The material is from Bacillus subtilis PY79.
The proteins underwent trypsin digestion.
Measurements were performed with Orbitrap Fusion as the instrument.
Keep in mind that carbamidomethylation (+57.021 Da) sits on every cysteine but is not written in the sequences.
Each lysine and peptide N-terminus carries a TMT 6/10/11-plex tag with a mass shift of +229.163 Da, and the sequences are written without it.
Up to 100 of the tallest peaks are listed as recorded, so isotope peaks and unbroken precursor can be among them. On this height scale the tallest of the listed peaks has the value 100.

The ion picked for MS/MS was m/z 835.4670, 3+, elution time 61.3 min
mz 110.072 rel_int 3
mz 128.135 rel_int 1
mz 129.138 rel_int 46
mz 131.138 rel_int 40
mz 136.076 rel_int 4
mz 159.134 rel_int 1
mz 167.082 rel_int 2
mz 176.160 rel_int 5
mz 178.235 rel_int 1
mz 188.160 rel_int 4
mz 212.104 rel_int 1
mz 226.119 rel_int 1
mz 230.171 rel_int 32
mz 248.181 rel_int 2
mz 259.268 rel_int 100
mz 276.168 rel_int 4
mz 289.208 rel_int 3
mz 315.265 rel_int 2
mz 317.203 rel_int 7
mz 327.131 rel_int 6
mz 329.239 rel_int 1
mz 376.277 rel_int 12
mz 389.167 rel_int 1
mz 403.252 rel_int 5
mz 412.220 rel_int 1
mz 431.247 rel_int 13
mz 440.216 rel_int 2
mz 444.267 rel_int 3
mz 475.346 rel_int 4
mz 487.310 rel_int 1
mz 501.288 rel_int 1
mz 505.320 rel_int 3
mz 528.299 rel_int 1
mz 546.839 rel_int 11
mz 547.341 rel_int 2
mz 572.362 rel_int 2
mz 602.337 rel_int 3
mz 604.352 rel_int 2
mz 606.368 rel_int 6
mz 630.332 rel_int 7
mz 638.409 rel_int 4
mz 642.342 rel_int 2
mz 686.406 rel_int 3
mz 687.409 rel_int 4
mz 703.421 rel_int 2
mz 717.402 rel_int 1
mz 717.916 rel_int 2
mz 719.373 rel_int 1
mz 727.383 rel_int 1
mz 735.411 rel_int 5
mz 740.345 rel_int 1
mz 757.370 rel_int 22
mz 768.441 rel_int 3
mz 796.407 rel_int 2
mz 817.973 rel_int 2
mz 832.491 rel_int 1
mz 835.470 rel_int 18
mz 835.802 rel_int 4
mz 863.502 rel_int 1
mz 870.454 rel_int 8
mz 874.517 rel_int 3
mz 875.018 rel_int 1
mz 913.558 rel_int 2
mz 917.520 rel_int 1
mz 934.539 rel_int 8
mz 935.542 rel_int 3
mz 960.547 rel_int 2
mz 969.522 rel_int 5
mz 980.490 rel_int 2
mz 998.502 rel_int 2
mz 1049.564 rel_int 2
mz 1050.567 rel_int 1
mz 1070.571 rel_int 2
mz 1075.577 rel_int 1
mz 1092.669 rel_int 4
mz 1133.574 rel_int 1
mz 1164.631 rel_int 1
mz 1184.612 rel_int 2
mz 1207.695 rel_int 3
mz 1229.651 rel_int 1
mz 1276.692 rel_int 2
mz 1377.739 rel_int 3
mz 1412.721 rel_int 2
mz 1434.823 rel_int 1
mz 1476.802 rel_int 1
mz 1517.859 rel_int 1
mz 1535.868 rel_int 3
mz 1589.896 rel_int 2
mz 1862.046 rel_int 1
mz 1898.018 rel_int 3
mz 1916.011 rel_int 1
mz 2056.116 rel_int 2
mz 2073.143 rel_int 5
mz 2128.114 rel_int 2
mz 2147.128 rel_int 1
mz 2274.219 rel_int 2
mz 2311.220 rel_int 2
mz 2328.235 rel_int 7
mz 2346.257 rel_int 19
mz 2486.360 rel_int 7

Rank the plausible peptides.
SNPNDLVTNIDKETEK 0.99

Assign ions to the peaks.
376.277 → y1
505.320 → y2
606.368 → y3
735.411 → y4
1092.669 → y5
546.839 → y5²⁺
1207.695 → y6
604.352 → y6²⁺
1434.823 → y8
717.916 → y8²⁺
1535.868 → y9
768.441 → y9²⁺
817.973 → y10²⁺
874.517 → y11²⁺
317.203 → b1
431.247 → b2
528.299 → b3
642.342 → b4
757.370 → b5
870.454 → b6
969.522 → b7
1070.571 → b8
1184.612 → b9
1412.721 → b11
487.310 → y2-H2O
717.402 → y4-H2O
1517.859 → y9-H2O
740.345 → b5-NH3
289.208 → a1
403.252 → a2
835.470 → precursor³⁺
327.131 → internal PND
440.216 → internal PNDL
602.337 → internal DKE
230.171 → whole tag
128.135 → reporter ion
129.138 → reporter ion
131.138 → reporter ion
547.341 → y5²⁺ iso1
835.802 → precursor³⁺ iso1
875.018 → y11²⁺ iso1

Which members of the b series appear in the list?
b1, b2, b3, b4, b5, b6, b7, b8, b9 and b11.

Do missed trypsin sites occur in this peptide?
missed=1; after K12.

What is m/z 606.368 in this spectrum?
The ion observed at m/z 606.368 is y3. It represents the last 3 residues (TEK), charge 1+.

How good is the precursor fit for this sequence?
Calculation gives m/z 835.4652, hence an error of +2.1 ppm.